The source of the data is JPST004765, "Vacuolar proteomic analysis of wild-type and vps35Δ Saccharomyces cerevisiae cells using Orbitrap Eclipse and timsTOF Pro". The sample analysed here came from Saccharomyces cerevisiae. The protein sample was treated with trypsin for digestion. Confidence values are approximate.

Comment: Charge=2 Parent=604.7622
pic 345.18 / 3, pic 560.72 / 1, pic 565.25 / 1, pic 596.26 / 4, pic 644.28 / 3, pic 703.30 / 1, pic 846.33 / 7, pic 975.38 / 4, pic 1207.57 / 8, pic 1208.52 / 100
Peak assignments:
565.25	y5
644.28	b5
846.33	b7
975.38	b8
345.18	y3-18
560.72	y9-17^2
596.26	parent-17^2
1208.52	parent
Peptide call: ARWDDSDESK
How sure: 0.90
Modifications: none
Explained intensity: 93%
Bonds covered: 3 of 9
Taxon: Saccharomyces cerevisiae
Residues the ladder does not order: A1-D5, S6-D7, S9-K10